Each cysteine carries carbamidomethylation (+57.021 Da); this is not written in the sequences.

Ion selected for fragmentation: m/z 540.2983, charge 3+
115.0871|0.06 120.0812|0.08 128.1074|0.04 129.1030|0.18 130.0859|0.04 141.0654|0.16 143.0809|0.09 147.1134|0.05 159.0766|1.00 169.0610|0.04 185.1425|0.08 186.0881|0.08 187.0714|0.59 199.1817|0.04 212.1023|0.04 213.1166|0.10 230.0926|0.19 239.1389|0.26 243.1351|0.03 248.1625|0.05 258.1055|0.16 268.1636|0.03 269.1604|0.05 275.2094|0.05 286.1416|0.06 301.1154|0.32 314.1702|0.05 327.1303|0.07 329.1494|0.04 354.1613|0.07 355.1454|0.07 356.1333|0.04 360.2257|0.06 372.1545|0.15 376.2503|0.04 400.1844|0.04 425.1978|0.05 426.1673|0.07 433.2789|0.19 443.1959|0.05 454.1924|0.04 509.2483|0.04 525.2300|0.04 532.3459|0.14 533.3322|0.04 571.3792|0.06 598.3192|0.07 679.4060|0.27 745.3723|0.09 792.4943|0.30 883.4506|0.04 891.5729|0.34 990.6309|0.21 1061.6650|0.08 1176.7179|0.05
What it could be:
- DAAANDAVVLFVGTKK: very high
Mods: none; Chemical formula: C72H119N19O23; Precursor mass error: +0.3 ppm; Matched intensity: 72%; Cleavages seen: 14 of 15; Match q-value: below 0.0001; Species: Streptococcus pneumoniae; Order not fixed by the main ion series: D1-A2
Peak identities: 115.0871 [internal AA-CO], 120.0812 [imm F], 129.1030 [y1-H2O+], 130.0859 [y1-NH3+], 143.0809 [internal AA], 147.1134 [y1+], 159.0766 [a2+], 169.0610 [b2-H2O+], 186.0881 [internal AN], 187.0714 [b2+], 258.1055 [b3+], 275.2094 [y2+], 286.1416 [internal DAV], 301.1154 [internal AND], 329.1494 [b4+], 360.2257 [internal VLF], 372.1545 [internal AAND], 376.2503 [y3+], 400.1844 [internal NDAV], 426.1673 [b5-NH3+], 433.2789 [y4+], 443.1959 [b5+], 532.3459 [y5+], 679.4060 [y6+], 792.4943 [y7+], 891.5729 [y8+], 990.6309 [y9+], 1061.6650 [y10+], 1176.7179 [y11+]

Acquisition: Organism of origin: Streptococcus pneumoniae TIGR4. Conditions of this sample: strain: TIGR4; material: purified 70S ribosome; extract: in-gel trypsin digest, three gel slices. The enzyme used for digestion was trypsin. The measurements were made on Q Exactive HF.